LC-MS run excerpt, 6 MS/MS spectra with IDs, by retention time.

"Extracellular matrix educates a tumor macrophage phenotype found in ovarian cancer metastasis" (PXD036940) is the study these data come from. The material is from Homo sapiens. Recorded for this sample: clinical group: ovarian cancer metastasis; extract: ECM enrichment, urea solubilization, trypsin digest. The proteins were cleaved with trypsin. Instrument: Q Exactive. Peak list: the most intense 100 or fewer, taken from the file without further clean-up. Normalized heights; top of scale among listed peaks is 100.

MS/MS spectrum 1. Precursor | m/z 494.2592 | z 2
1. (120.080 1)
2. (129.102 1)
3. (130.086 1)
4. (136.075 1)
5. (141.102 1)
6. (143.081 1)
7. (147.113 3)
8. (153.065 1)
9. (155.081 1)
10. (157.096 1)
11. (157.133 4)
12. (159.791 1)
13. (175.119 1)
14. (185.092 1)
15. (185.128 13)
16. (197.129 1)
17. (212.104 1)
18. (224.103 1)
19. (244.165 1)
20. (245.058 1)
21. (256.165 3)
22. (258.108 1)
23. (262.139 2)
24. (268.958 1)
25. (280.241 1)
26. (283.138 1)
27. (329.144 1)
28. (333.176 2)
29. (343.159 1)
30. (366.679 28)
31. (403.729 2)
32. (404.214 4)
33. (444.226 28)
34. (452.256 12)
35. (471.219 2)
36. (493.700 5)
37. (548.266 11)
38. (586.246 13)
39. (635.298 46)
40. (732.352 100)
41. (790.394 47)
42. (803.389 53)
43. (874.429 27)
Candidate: IAAPSGSAADK
P(correct): 0.99
Could also be: none found
Protein match: Bifunctional purine biosynthesis protein ATIC (ATIC, P31939) | Location: 559-569 | Taxon: Homo sapiens | Precursor neutral mass: 986.504 Da | Order taken from the database: G6-S7
What each peak is: 732.35: y8; 803.39: y9; 635.30: y7; 366.68: y8²⁺; 874.43: y10; 185.13: b2; 548.27: y6; 157.13: a2; 404.21: y4; 256.17: b3; 147.11: y1; 262.14: y2; 471.22: internal-PSGSAA; 333.18: y3; 329.14: internal-PSGS; 129.10: y1-H2O; 130.09: y1-NH3; 185.09: internal-PS; 258.11: internal-AAD; 157.10: internal-PS-CO; 143.08: internal-AA

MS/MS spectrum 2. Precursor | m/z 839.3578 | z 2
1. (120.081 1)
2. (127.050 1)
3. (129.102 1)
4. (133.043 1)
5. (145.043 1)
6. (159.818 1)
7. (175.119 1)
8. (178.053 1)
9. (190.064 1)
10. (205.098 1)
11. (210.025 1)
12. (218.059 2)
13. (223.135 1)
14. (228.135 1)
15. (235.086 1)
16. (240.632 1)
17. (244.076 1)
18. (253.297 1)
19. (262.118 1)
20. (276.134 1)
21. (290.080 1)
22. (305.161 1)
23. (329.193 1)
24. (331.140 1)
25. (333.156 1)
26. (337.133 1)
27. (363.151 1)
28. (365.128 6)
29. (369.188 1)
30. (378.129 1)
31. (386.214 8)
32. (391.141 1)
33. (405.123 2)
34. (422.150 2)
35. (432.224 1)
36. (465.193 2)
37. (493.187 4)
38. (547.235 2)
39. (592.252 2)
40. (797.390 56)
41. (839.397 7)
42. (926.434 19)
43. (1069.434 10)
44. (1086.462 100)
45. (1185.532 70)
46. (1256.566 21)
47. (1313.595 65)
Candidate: C(cam)GFGAVC(cam)EPNAEGPGR
P(correct): 0.99
Could also be: none found
Protein match: Agrin (AGRN, O00468) | Location: 177-192 | Taxon: Homo sapiens | Precursor neutral mass: 1676.701 Da | Order taken from the database: C1-G2, P9-E12, P14-G15
What each peak is: 1086.46: y10; 1185.53: y11; 1313.60: y13; 797.39: y8; 1256.57: y12; 926.43: y9; 1069.43: y10-NH3; 386.21: y4; 365.13: b3; 493.19: b5; 465.19: a5; 218.06: b2; 592.25: b6; 422.15: b4; 337.13: a3; 333.16: internal-GFGA; 329.19: y3; 120.08: Imm-F; 175.12: y1; 369.19: y4-NH3; 276.13: internal-FGA; 133.04: a1; 190.06: a2; 262.12: internal-GFG; 290.08: internal-C(cam)E; 205.10: internal-GF; 228.14: internal-GAV

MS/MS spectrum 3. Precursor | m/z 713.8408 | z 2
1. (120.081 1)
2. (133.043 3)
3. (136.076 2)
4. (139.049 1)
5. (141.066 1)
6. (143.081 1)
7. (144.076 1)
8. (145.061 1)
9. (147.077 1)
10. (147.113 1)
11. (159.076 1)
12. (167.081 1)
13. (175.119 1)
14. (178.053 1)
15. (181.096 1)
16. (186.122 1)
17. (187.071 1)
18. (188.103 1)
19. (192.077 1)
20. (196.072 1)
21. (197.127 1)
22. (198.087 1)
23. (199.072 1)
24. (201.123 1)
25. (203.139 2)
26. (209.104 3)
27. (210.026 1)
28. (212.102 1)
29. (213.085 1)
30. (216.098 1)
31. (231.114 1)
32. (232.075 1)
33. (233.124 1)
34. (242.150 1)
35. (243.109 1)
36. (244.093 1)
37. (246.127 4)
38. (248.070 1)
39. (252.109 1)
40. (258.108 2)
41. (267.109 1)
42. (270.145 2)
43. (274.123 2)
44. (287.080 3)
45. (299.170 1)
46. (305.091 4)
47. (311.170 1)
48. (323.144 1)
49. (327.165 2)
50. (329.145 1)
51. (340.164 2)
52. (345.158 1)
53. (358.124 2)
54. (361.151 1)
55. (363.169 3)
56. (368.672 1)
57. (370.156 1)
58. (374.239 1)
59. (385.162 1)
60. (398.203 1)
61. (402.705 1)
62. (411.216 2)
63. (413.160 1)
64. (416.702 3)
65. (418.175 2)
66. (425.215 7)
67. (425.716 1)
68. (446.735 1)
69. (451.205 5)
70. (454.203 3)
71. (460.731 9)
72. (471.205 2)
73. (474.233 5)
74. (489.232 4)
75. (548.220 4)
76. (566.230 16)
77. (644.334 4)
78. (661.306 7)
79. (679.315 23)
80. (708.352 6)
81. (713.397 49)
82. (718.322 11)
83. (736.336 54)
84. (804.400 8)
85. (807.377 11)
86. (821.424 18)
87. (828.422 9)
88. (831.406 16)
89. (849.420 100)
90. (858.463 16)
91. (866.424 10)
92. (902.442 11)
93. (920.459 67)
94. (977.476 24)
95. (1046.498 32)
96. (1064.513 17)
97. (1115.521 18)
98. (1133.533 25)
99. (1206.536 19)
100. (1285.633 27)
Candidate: AHNQDLGLAGSC(cam)LA
P(correct): 0.98
Could also be: none found
Protein match: Collagen alpha-2(IV) chain (COL4A2, P08572) | Location: 1526-1539 | Taxon: Homo sapiens | Precursor neutral mass: 1425.667 Da | Order taken from the database: A1-H2, L13-A14
What each peak is: 849.42: b8; 920.46: b9; 736.34: b7; 1046.50: b11-H2O; 977.48: b10; 679.32: b6; 1206.54: b12-H2O; 821.42: a8; 1064.51: b11; 566.23: b5; 831.41: b8-H2O; 902.44: b9-H2O; 718.32: b7-H2O; 460.73: b9²⁺; 425.22: b8²⁺; 661.31: b6-H2O; 451.21: b4; 246.13: internal-C(cam)L-CO; 548.22: b5-H2O; 305.09: internal-GSC(cam); 363.17: y3; 287.08: internal-GSC(cam)-H2O; 209.10: b2; 416.70: b8-NH3²⁺; 133.04: Imm-C(cam); 203.14: y2; 274.12: internal-C(cam)L; 418.18: internal-GSC(cam)L; 323.14: b3; 248.07: internal-SC(cam); 243.11: internal-NQ; 242.15: internal-GLA; 425.72: b8²⁺ isotope; 299.17: internal-GLAG; 198.09: internal-AGS-H2O; 368.67: b7²⁺; 345.16: y3-H2O; 361.15: internal-SC(cam)L; 145.06: internal-GS; 216.10: internal-AGS; 252.11: internal-HN; 244.09: internal-QD

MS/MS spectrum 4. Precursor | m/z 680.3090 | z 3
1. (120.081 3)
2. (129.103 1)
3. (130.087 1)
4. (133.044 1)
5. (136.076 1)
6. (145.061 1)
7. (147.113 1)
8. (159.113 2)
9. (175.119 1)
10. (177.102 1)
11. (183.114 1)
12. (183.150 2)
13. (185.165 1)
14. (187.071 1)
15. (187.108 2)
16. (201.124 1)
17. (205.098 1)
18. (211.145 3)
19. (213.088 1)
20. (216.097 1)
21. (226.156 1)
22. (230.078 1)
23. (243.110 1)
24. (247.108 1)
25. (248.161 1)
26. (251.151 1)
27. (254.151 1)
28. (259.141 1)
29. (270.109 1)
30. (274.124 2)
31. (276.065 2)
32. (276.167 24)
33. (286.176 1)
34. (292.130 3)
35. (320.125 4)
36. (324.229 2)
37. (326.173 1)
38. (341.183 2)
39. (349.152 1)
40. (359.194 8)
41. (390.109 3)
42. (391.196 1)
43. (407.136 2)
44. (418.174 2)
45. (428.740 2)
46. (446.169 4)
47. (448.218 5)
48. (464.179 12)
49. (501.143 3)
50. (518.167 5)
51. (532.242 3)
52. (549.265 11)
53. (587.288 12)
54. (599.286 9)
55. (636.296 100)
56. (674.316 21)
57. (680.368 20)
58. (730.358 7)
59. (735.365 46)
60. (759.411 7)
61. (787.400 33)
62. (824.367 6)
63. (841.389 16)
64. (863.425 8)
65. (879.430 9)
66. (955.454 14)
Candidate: SGFGDPLIC(cam)DNQVSTGDTR
P(correct): 0.99
Could also be: none found
Protein match: Agrin (AGRN, O00468) | Location: 95-113 | Taxon: Homo sapiens | Precursor neutral mass: 2037.905 Da | Order taken from the database: S1-G2, P6-L7, C9-N11
What each peak is: 636.30: y6; 735.37: y7; 787.40: b8; 276.17: y2; 674.32: b7; 464.18: b5; 549.27: y5; 599.29: internal-PLIC(cam)D; 863.43: y8; 759.41: a8; 518.17: internal-C(cam)DNQ; 448.22: y4; 320.13: internal-FGD; 446.17: b5-H2O; 120.08: Imm-F; 390.11: internal-C(cam)DN; 211.15: internal-PL; 532.24: y5-NH3; 292.13: b3; 159.11: internal-VS-CO; 276.07: internal-C(cam)D; 274.12: internal-IC(cam); 183.15: internal-PL-CO; 324.23: internal-PLI; 187.11: internal-VS; 391.20: y3; 175.12: y1; 349.15: b4; 326.17: internal-DPL; 270.11: internal-GDP; 243.11: internal-NQ; 213.09: internal-DP; 205.10: internal-GF; 259.14: y2-NH3; 133.04: Imm-C(cam); 230.08: internal-DN; 216.10: y4-NH3²⁺; 177.10: internal-GF-CO; 145.06: b2

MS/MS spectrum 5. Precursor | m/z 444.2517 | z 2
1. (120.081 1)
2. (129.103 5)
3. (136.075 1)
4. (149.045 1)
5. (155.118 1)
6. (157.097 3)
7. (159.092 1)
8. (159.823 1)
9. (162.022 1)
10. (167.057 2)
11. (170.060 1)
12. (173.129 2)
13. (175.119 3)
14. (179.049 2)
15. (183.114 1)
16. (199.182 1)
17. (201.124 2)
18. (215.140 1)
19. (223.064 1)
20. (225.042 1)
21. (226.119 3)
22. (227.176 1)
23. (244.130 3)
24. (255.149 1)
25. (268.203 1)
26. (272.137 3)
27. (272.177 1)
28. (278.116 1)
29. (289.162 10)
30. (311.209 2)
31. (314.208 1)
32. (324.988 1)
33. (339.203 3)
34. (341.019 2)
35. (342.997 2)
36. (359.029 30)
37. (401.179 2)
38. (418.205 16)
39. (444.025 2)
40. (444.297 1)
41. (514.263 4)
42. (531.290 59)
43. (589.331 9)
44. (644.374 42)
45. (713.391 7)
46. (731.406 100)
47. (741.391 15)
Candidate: (carb)-LSILENR
P(correct): 0.85
Could also be: none found
Protein match: Laminin subunit alpha-5 (LAMA5, O15230) | Location: 2697-2703 | Taxon: Homo sapiens | Precursor neutral mass: 886.489 Da | Order taken from the database: none
What each peak is: 731.41: y6; 531.29: y4; 644.37: y5; 418.21: y3; 289.16: y2; 713.39: b6; 129.10: a1; 514.26: y4-NH3; 157.10: b1; 244.13: b2; 226.12: b2-H2O; 272.14: y2-NH3; 175.12: y1; 339.20: b3-H2O; 173.13: internal-SI-CO; 401.18: y3-NH3; 201.12: internal-SI; 199.18: internal-IL-CO; 183.11: internal-SI-H2O; 227.18: internal-IL; 314.21: internal-SIL

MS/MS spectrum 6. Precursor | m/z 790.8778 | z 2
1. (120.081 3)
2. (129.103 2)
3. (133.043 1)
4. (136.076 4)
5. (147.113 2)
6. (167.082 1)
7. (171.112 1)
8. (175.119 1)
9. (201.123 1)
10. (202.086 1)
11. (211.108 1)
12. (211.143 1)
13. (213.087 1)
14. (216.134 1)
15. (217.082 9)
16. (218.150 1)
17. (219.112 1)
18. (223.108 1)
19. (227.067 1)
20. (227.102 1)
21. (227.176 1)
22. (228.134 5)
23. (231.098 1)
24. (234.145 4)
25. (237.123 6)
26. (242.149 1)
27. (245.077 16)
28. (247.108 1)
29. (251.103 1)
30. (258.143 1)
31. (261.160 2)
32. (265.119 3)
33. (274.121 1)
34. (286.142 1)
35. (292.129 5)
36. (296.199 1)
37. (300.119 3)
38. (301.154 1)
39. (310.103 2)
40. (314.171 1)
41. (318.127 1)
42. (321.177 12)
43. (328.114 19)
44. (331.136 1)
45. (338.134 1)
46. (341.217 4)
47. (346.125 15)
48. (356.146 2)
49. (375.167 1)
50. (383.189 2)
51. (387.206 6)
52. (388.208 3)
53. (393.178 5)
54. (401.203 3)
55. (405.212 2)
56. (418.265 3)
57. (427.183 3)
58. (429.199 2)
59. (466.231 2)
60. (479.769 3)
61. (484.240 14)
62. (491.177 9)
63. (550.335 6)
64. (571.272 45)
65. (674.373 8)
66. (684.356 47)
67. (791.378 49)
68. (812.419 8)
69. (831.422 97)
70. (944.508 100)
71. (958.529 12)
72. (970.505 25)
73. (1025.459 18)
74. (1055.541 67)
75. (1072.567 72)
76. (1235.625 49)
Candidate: N(deam)ETYQLFLSYSSK
P(correct): 0.90
Could also be: none found
Protein match: Complement component C9 (C9, P02748) | Location: 277-289 | Taxon: Homo sapiens | Precursor neutral mass: 1579.741 Da | Order taken from the database: N1-E2
What each peak is: 944.51: y8; 831.42: y7; 1072.57: y9; 1055.54: y9-NH3; 1235.63: y10; 684.36: y6; 571.27: y5; 328.11: b3-H2O; 245.08: b2; 346.13: b3; 484.24: y4; 321.18: y3; 491.18: b4-H2O; 217.08: a2; 237.12: internal-TY-CO; 393.18: internal-TYQ; 292.13: internal-YQ; 136.08: Imm-Y; 234.15: y2; 120.08: Imm-F; 265.12: internal-TY; 261.16: internal-LF; 466.23: y4-H2O; 147.11: y1; 129.10: y1-H2O; 405.21: internal-YQL; 201.12: internal-LS; 242.15: internal-QL; 375.17: internal-TYQ-H2O; 318.13: a3; 338.13: internal-SYS; 213.09: internal-ET-H2O; 251.10: internal-SY; 247.11: internal-TY-H2O; 231.10: internal-ET; 216.13: y2-H2O; 227.07: b2-H2O; 223.11: internal-SY-CO